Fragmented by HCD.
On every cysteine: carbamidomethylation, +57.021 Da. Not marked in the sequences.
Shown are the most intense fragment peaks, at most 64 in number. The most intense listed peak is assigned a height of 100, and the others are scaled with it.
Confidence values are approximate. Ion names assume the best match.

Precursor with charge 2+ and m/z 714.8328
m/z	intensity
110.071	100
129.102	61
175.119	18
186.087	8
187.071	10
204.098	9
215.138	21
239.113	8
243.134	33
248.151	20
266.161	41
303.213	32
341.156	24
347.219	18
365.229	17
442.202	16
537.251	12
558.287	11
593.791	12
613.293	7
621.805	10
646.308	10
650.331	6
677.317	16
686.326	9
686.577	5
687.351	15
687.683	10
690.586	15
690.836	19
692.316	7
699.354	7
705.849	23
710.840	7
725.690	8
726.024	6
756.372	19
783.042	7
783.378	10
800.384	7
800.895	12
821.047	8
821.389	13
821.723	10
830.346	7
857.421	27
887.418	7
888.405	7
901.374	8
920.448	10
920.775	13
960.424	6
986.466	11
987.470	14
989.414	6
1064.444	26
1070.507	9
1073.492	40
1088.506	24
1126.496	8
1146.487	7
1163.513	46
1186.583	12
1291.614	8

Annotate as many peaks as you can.
110.071 -> H immonium; 186.087 -> y2-H2O; 187.071 -> y2-NH3; 204.098 -> y2; 239.113 -> int(TH); 248.151 -> b2-H2O; 266.161 -> b2; 341.156 -> y3; 347.219 -> b3-H2O; 365.229 -> b3; 442.202 -> y4; 613.293 -> b10++; 646.308 -> y11++; 677.317 -> b11++; 830.346 -> y7; 888.405 -> b7; 901.374 -> y8; 987.470 -> b8; 1064.444 -> y9; 1070.507 -> b9-H2O; 1146.487 -> y10-NH3; 1163.513 -> y10; 1291.614 -> y11

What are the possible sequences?
HKVYACEVTHQG
Posterior probability: 0.90
Probably mixed in: ELISETGGSHDKR [z=2] - 175.119 -> y1; 243.134 -> b2; 303.213 -> y2; 699.354 -> y6; 756.372 -> y7; 857.421 -> y8; 986.466 -> y9; 1073.492 -> y10; 1126.496 -> b11; 1186.583 -> y11